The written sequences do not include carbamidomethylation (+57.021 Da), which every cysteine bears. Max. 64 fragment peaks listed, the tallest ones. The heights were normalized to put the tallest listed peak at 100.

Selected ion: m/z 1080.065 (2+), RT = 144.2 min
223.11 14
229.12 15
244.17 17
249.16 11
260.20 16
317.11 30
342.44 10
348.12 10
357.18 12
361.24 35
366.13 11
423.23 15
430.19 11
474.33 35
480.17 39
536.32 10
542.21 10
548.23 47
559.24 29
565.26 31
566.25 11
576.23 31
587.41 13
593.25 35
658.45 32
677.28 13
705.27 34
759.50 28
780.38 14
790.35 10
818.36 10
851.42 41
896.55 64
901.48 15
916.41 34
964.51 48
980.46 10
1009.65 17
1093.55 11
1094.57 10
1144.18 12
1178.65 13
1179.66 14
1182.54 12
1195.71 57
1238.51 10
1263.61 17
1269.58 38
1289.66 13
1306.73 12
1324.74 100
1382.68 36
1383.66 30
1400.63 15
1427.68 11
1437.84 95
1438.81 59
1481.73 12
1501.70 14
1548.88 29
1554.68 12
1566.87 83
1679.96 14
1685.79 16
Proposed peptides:
1. YSDNLELEDAIHTAILTLK (confidence 99%)
Mods: none; Formula: C96H155N23O33; Calculated mass: 2158.1158 Da; Matched intensity: 60%; Backbone bonds with an ion: 14 of 18; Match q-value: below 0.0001; From protein: Proteasome subunit alpha type (MEDL_62465, A0A8S3UYV2); Protein positions: 175-193; Taxon: Mytilus edulis
Assigned peaks:
1324.74 → y12
1437.84 → y13
1566.87 → y14
896.55 → y8
1195.71 → y11
480.17 → b4
593.25 → b5
474.33 → y4
361.24 → y3
705.27 → b6-NH3
658.45 → y6
565.26 → a5
576.23 → b5-NH3
317.11 → internal SDN
1548.88 → y14-H2O
759.50 → y7
1009.65 → y9
260.20 → y2
1685.79 → b15
1400.63 → b12
423.23 → internal AIHT
1501.70 → b13
223.11 → a2
1679.96 → y15
587.41 → y5
357.18 → internal NLE
1306.73 → y12-H2O
1554.68 → b14-H2O
366.13 → b3
430.19 → internal SDNL
348.12 → b3-H2O
818.36 → b7-NH3

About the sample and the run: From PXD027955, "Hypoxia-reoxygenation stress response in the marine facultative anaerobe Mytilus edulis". The sample was obtained from Mytilus edulis. Sample details: material: digestive gland mitochondria; extract: phosphoprotein enrichment; treatment: normoxic control. Protein digestion was performed with trypsin. What were the spectra measured on? Q Exactive.